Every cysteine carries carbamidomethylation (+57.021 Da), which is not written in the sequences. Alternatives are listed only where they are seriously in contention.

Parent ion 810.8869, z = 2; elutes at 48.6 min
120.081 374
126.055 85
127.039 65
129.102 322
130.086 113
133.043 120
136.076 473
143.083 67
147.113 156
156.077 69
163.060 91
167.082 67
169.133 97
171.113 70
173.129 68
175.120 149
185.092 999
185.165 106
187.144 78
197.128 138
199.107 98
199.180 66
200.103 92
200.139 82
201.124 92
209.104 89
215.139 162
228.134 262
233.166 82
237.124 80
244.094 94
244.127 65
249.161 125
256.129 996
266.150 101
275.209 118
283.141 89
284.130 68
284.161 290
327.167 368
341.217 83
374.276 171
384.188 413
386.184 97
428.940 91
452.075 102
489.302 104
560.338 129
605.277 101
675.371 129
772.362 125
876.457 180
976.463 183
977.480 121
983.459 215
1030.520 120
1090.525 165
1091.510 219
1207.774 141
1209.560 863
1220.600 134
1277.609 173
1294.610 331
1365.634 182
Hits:
1. [+42.0106]-AAAAGFNWDDADVKK, probability 99%
Modified residues: acetylation on the N-terminus
Precursor error: +0.8 ppm
Share of listed intensity explained: 49%
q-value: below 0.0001
Precursor neutral mass: 1619.759 Da
Stretches of unproven order: A1-A2, W8-D9
Peak labels:
120.081 374 immonium F
126.055 85 none
127.039 65 none
129.102 322 y(1)-H2O
130.086 113 y(1)-NH3
133.043 120 none
136.076 473 none
143.083 67 int. AA
147.113 156 y(1)
156.077 69 none
163.060 91 none
167.082 67 b(2)-H2O
169.133 97 none
171.113 70 none
173.129 68 none
175.120 149 none
185.092 999 b(2)
185.165 106 none
187.144 78 none
197.128 138 none
199.107 98 none
199.180 66 none
200.103 92 int. AAG
200.139 82 none
201.124 92 none
209.104 89 none
215.139 162 none
228.134 262 a(3)
233.166 82 none
237.124 80 none
244.094 94 none
244.127 65 none
249.161 125 none
256.129 996 b(3)
266.150 101 none
275.209 118 y(2)
283.141 89 none
284.130 68 none
284.161 290 none
327.167 368 b(4)
341.217 83 none
374.276 171 y(3)
384.188 413 b(5)
386.184 97 none
428.940 91 none
452.075 102 none
489.302 104 y(4)
560.338 129 y(5)
605.277 101 none
675.371 129 y(6)
772.362 125 none
876.457 180 none
976.463 183 y(8)
977.480 121 none
983.459 215 none
1030.520 120 none
1090.525 165 y(9)
1091.510 219 none
1207.774 141 none
1209.560 863 none
1220.600 134 none
1277.609 173 none
1294.610 331 y(11)
1365.634 182 y(12)

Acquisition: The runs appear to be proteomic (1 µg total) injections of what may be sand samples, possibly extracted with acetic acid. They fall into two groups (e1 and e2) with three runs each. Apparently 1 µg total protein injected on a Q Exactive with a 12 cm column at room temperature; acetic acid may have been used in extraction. The protease here was trypsin. The spectra were recorded with HCD fragmentation.